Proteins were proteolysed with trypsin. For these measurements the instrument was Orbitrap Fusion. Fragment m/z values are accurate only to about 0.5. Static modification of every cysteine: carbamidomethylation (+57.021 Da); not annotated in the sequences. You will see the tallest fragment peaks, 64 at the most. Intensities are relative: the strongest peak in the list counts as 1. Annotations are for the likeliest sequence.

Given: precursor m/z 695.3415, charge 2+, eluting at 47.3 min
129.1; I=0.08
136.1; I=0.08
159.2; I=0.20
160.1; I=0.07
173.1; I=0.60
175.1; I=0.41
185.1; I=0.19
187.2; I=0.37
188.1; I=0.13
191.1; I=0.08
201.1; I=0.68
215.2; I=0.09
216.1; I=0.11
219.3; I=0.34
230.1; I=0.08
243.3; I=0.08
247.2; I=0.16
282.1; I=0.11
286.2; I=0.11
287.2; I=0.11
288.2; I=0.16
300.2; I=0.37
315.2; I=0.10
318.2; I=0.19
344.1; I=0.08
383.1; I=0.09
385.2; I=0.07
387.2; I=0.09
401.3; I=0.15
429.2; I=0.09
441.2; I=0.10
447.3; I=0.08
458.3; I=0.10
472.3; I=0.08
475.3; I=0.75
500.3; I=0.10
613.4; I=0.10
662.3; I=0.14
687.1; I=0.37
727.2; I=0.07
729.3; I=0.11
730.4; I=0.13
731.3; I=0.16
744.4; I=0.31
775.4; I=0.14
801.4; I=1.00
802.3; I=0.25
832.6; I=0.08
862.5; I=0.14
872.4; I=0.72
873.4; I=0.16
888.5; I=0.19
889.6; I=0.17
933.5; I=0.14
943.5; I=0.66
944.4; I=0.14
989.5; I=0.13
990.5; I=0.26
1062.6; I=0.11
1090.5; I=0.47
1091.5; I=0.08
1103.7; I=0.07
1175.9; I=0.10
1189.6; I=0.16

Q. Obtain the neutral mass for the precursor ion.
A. Computed: 1388.668 Da. Method: (m/z − 1.00728) × 2.

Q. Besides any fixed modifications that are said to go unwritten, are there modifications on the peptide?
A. Nope.

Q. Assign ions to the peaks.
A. 173.1 a2; 175.1 y1; 201.1 b2; 300.2 b3; 401.3 y9++ or y4-NH3; 429.2 b4-H2O; 447.3 b4; 472.3 y11++; 475.3 y5; 500.3 b5-H2O; 727.2 y8-NH3; 744.4 y8; 801.4 y9; 802.3 y9 iso1; 872.4 y10; 873.4 y10 iso1; 943.5 y11; 944.4 y11 iso1; 1090.5 y12; 1091.5 y12 iso1; 1189.6 y13

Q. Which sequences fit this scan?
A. {"SIVFAAGGPDGGADR": 0.99}